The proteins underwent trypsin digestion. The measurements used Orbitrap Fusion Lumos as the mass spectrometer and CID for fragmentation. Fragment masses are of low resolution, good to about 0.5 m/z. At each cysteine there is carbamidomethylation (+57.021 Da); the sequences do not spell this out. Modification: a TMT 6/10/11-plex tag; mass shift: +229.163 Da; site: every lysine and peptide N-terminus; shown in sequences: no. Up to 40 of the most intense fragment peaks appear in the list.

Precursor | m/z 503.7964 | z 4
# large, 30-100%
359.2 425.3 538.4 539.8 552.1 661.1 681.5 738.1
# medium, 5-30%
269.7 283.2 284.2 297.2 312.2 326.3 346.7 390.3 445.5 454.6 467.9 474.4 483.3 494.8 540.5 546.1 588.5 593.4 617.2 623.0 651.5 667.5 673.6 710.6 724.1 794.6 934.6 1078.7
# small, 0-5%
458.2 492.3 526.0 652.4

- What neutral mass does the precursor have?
  In daltons, 2011.156, from (m/z − 1.00728) × 4.

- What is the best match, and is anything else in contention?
  EPHVSSVLPWIILHR - 0.99

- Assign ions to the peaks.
  312.2: y2 +HR, 425.3: y3 +L, 538.4: y4 +I, 269.7: y4^2, 651.5: y5 +I, 326.3: y5^2, 934.6: y7 +PW, 467.9: y7^2, 617.2: y10^2 +SVL, 661.1: y11^2 +S, 710.6: y12^2 +V, 552.1: y14^3 +PH, 359.2: b1 +E, 593.4: b3 +PH, 297.2: b3^2, 346.7: b4^2 +V, 390.3: b5^2 +S, 483.3: b7^2 +SV, 1078.7: b8 +L, 539.8: b8^2, 588.5: b9^2 +P, 681.5: b10^2 +W, 738.1: b11^2 +I, 794.6: b12^2 +I, 474.4: b7-18^2 or y12^3, 652.4: y5 iso1

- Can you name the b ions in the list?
  b1, b3, b4, b5, b7, b8, b9, b10, b11 and b12.

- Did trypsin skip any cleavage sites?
  Missed cleavages: none.

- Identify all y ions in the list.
  y2, y3, y4, y5, y7, y10, y11, y12 and y14.

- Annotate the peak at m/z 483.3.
  The ion b7^2 gives the peak at m/z 483.3; it corresponds to the first 7 residues (EPHVSSV), charge 2+.